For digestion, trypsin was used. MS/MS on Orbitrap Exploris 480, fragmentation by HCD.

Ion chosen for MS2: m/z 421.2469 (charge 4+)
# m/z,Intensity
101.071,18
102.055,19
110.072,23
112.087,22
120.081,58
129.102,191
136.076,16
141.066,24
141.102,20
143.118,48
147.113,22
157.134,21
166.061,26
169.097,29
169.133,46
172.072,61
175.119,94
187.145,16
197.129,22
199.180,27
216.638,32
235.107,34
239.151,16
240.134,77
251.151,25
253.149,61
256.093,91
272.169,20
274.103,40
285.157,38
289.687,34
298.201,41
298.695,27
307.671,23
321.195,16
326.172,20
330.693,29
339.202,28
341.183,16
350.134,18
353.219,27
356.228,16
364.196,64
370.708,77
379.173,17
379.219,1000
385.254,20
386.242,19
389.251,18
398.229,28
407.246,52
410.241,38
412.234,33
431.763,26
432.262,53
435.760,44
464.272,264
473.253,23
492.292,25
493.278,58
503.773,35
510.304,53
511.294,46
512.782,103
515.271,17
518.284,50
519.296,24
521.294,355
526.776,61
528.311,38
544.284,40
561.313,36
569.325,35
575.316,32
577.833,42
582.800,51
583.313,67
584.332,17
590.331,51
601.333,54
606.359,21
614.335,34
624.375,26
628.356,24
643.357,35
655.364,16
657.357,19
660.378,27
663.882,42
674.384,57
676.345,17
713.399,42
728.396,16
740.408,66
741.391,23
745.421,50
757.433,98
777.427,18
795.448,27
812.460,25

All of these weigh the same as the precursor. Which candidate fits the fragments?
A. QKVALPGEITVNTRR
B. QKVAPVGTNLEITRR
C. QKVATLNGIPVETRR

Answer: C, QKVATLNGIPVETRR.

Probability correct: 99%
Assigned peaks: {"101.071": "a1", "102.055": "immonium E", "112.087": "immonium R-17", "120.081": "b2-18(2+)", "169.133": "PV-28 internal", "172.072": "NG internal", "175.119": "y1", "197.129": "PV internal", "216.638": "y3(2+)", "239.151": "b2-18", "240.134": "b2-17", "253.149": "y6(3+)", "285.157": "LNG internal", "326.172": "PVE internal", "330.693": "y5(2+)", "339.202": "b3-17", "356.228": "b3", "370.708": "y6-17(2+)", "379.219": "y6(2+)", "410.241": "b4-17", "432.262": "y3", "435.760": "y7(2+)", "464.272": "y8(2+)", "510.304": "b5-18", "511.294": "b5-17", "512.782": "y9-17(2+)", "521.294": "y9(2+)", "528.311": "b5", "544.284": "y4-17", "561.313": "y4", "569.325": "y10-17(2+)", "577.833": "y10(2+)", "624.375": "b6-17", "628.356": "y11(2+)", "643.357": "y5-17", "655.364": "y12-17(2+)", "660.378": "y5", "663.882": "y12(2+)", "740.408": "y6-17", "745.421": "b14-18(2+)", "757.433": "y6", "795.448": "b8-17", "812.460": "b8"}